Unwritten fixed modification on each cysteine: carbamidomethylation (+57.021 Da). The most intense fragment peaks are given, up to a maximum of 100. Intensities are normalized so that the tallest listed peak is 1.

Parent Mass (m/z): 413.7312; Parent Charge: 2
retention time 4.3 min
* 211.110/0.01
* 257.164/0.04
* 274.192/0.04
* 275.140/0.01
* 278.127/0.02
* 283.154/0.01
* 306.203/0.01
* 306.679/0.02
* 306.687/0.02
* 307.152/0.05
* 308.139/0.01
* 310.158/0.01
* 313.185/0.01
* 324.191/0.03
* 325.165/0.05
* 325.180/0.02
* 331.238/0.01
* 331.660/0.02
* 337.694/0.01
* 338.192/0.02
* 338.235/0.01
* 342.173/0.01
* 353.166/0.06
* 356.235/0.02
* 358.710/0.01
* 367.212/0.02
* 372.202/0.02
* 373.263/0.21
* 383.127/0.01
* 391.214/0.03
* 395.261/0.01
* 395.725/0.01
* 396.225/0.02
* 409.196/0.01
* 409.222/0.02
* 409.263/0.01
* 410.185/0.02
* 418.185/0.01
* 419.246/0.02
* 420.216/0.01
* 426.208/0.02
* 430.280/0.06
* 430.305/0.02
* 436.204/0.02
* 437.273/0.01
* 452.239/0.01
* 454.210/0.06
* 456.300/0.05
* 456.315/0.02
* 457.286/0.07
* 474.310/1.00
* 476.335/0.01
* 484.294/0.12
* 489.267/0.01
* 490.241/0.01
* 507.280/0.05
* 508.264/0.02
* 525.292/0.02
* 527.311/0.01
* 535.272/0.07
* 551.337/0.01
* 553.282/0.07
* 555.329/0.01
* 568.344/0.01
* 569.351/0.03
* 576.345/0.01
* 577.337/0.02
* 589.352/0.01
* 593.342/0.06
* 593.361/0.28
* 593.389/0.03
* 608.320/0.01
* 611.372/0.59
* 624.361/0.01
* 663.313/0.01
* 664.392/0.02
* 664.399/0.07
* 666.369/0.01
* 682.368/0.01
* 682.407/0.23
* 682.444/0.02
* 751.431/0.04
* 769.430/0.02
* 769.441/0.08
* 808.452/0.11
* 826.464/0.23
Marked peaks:
274.192 → y2
373.263 → y3
474.310 → y4
611.372 → y5
682.407 → y6
769.430 → y7
353.166 → b4
454.210 → b5
553.282 → b6
257.164 → y2-NH3
356.235 → y3-NH3
456.300 → y4-H2O
457.286 → y4-NH3
593.361 → y5-H2O
664.392 → y6-H2O
751.431 → y7-H2O
436.204 → b5-H2O
535.272 → b6-H2O
325.165 → a4
826.464 → precursor
409.222 → int(AHTV)
Top hit: GSAHTVVR 0.99
Monoisotopic mass: 825.4457 Da
Precursor error: +2.6 ppm
Cleavages seen: 6 of 7

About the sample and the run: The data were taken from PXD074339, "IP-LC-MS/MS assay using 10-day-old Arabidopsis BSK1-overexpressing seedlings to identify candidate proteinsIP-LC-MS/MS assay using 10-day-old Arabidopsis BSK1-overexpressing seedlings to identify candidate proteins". Material from Arabidopsis thaliana was analysed. Sample details: material: seedlings; time: 10 days; extract: anti-GFP immunoprecipitation. Digestion: trypsin. Acquisition details: instrument timsTOF Pro, fragmentation CID.